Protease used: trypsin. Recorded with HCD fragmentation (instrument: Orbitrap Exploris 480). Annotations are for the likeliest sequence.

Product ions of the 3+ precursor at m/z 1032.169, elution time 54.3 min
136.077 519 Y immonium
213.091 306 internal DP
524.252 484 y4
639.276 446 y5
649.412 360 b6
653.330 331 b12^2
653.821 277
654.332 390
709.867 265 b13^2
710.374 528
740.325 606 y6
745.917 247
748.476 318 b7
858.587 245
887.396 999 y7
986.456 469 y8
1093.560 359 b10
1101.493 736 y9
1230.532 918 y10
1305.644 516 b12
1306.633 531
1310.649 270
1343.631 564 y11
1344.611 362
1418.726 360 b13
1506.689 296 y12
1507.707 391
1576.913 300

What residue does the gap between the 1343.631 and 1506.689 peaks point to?
The spacing of 163.058 matches tyrosine (Y), whose residue mass is 163.063.

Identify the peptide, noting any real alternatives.
AHTILIVDDDPDIVAYLEDVFTDEGYR [90%]

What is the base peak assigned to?
The ion y7 gives the peak at m/z 887.396; it corresponds to the last 7 residues (FTDEGYR), charge 1+.

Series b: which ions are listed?
b6, b7, b10, b12 and b13.